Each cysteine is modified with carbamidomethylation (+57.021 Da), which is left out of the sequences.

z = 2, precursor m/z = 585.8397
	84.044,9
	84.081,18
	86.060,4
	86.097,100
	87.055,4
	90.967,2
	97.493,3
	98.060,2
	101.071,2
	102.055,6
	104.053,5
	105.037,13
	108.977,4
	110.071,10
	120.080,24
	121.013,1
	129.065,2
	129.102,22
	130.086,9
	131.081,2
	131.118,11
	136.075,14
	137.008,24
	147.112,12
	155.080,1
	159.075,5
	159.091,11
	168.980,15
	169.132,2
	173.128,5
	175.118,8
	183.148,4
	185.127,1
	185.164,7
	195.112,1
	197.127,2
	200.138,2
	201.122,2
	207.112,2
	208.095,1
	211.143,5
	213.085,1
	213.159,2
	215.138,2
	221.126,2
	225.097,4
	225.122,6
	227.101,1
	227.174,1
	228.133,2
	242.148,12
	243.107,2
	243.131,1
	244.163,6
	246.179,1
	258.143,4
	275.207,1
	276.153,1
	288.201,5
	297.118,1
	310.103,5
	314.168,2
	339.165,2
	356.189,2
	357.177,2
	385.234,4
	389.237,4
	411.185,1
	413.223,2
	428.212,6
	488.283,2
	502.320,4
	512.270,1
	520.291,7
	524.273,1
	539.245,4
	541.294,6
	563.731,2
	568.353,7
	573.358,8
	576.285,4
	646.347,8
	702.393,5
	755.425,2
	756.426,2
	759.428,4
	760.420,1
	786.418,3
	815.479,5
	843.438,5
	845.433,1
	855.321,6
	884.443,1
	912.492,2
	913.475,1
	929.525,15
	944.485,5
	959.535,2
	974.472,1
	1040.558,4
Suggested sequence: IQNLEALLQ[+0.9840]K [0.99]
Monoisotopic mass: 1169.6656 Da
Precursor mass error: -0.6 ppm
Share of listed intensity explained: 47%
Bond coverage: 8 of 9
Measured neutral mass: 1169.665 Da
Assigned peaks: {"147.112": "y1", "276.153": "y2", "389.237": "y3", "502.320": "y4", "573.358": "y5", "702.393": "y6", "815.479": "y7", "929.525": "y8", "242.148": "b2", "356.189": "b3", "129.102": "y1-18", "130.086": "y1-17", "258.143": "y2-18", "912.492": "y8-17", "1040.558": "y9-17", "520.291": "y9-18^2", "225.122": "b2-17", "339.165": "b3-17", "314.168": "int(LEA)", "357.177": "int(NLE)", "428.212": "int(NLEA)", "84.044": "immonium E-18", "84.081": "immonium K-17", "86.097": "immonium L/I", "87.055": "immonium N", "101.071": "immonium Q", "102.055": "immonium E"}

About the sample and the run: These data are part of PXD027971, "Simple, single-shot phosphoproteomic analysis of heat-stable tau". Species listed for the study: Macaca mulatta and Rattus norvegicus. Protein cleavage by trypsin. Mass spectrometer used: Q Exactive.